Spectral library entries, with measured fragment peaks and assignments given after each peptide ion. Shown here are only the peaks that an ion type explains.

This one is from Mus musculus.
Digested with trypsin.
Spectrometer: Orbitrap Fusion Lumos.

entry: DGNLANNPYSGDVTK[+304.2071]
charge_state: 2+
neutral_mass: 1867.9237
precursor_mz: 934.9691
moz: [136.075,173.055,269.087,285.153,287.098,305.214,348.155,372.187,400.182,451.319,454.191,471.220,520.203,552.367,568.234,651.435,766.463,823.483,910.515,1073.575,1170.632]
rel_int: [91,178,223,172,999,449,112,135,198,893,111,118,238,964,101,566,160,489,631,216,676]
ion: ["Imm-Y","b2","b3-H2O","internal-GNL","b3","intact tag","internal-PYS","a4","b4","y1","b5-NH3","b5","internal-PYSGD","y2","b6-NH3","y3","y4","y5","y6","y7","y8"]
How sure: 0.99

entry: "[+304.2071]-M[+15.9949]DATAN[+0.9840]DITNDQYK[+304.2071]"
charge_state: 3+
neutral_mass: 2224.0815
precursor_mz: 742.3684
moz: [136.075,198.087,216.097,230.077,231.060,244.092,302.098,305.214,331.124,451.319,452.249,503.277,567.275,574.315,614.382,638.313,675.361,711.364,721.349,725.414,739.360,746.397,792.386,810.397,857.468,861.426,925.423,954.485,976.453,1040.450,1072.557]
rel_int: [79,61,72,54,71,60,98,266,98,999,90,189,317,125,587,260,129,73,139,171,289,152,51,151,126,60,68,54,393,401,68]
ion: ["Imm-Y","internal-TN-H2O","internal-TN","internal-ND","internal-N[+0.9840]D","internal-DQ","internal-AN[+0.9840]D","intact tag","internal-TND","y1","b1","b2-CH4SO","b2","b3-CH4SO","y2","b3","b4-CH4SO","a4","b4-H2O","y3-NH3","b4","b5-CH4SO","b5-H2O","b5","y4","b6-CH4SO","b6","y5-NH3","b7-CH4SO","b7","y6"]
How sure: 0.99

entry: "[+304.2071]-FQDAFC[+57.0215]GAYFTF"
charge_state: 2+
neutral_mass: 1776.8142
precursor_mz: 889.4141
moz: [120.080,136.075,166.086,218.059,244.092,249.123,267.132,289.096,305.214,396.191,424.287,452.282,580.340,695.367,738.409,766.403,885.477,895.465,913.471,1045.508,1073.501,1130.523,1173.562,1201.558]
rel_int: [798,554,99,74,45,170,123,135,272,60,59,244,138,999,67,985,114,47,408,54,73,207,54,193]
ion: ["Imm-F","Imm-Y","y1","internal-C[+57.0215]G","internal-QD","y2-H2O","y2","internal-C[+57.0215]GA","intact tag","y3-H2O","a1","b1","b2","b3","a4","b4","a5","b5-H2O","b5","a6","b6","b7","a8","b8"]
How sure: 0.99

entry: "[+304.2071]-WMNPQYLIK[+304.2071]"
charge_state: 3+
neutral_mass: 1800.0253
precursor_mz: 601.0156
moz: [136.075,305.214,389.181,451.319,463.298,491.293,564.403,622.333,677.487,708.381,736.376,833.429,840.550,944.460,961.486]
rel_int: [156,131,40,999,57,205,420,249,180,81,781,123,125,85,135]
ion: ["Imm-Y","intact tag","internal-PQY","y1","a1","b1","y2","b2","y3","a3","b3","b4","y4","b5-NH3","b5"]
How sure: 0.99

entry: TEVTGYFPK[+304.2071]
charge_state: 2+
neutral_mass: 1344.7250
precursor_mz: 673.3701
moz: [120.080,136.075,159.076,173.128,183.112,193.097,201.123,203.102,213.086,221.091,231.097,240.134,258.144,304.128,305.214,312.154,322.139,330.165,431.211,451.319,470.223,548.371,633.287,677.428,695.439,858.501,915.523,1016.570]
rel_int: [59,198,31,25,26,31,83,205,38,19,407,43,27,28,95,55,108,56,22,322,24,999,17,22,176,21,40,24]
ion: ["Imm-F","Imm-Y","internal-TG","internal-VT-CO","internal-VT-H2O","internal-GY-CO","internal-VT","a2","b2-H2O","internal-GY","b2","internal-VTG-H2O","internal-VTG","internal-TGY-H2O","intact tag","b3-H2O","internal-TGY","b3","b4","y1","b5-H2O","y2","b6-H2O","y3-H2O","y3","y4","y5","y6"]
How sure: 0.99

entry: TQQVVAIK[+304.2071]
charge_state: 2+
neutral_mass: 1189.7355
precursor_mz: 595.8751
moz: [212.103,230.113,305.214,327.202,341.145,358.171,451.319,457.240,564.403,635.440,734.508]
rel_int: [61,591,280,49,98,483,999,136,437,646,200]
ion: ["b2-H2O","b2","intact tag","internal-QVV","b3-NH3","b3","y1","b4","y2","y3","y4"]
How sure: 0.99